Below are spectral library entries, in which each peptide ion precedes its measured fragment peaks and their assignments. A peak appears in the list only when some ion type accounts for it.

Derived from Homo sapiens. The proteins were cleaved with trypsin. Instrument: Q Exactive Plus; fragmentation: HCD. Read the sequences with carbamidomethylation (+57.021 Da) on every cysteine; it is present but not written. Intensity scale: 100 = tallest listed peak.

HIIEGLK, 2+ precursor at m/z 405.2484
110.072	100	Imm-H
129.102	41	y1-H2O
130.086	40	y1-NH3
147.113	39	y1
223.155	57	a2
251.150	29	b2
300.155	11	int. IEG
317.218	13	y3
346.223	7	b3-H2O
364.234	7	b3
446.258	7	y4
550.302	22	b5
559.344	26	y5
672.427	16	y6
Reliability: very strong, 99%

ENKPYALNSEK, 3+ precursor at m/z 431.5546
102.056	26	a1
129.102	79	y1-H2O
130.086	26	y1-NH3
136.076	100	Imm-Y
147.113	47	y1
202.083	11	int. NS
226.118	14	b4-H2O²⁺
228.134	10	int. LN
233.128	12	int. PY-CO
258.144	17	y2-H2O
261.123	9	int. PY
276.156	15	y2
332.160	18	int. PYA
354.176	17	b3-H2O
363.187	51	y3
451.229	30	b4-H2O
460.203	33	y4-NH3
460.256	9	int. KPYA
477.231	97	y4
590.315	56	y5
614.293	56	b5-H2O
661.352	28	y6
685.330	60	b6-H2O
921.467	14	y8
Reliability: very strong, 99%

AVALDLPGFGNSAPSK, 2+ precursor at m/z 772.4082
120.081	51	Imm-F
129.102	13	y1-H2O
143.118	30	a2
147.113	15	y1
157.133	5	int. AL-CO
171.113	46	b2
185.129	12	int. AL
242.150	49	b3
262.118	19	int. GFG
300.156	42	int. ALD
331.197	19	y3
355.233	6	b4
399.220	12	int. VALD
470.260	24	b5
481.241	16	y10²⁺
660.326	6	y7
864.415	6	y9
961.473	100	y10
1074.556	11	y11
1189.574	14	y12
Reliability: very strong, 99%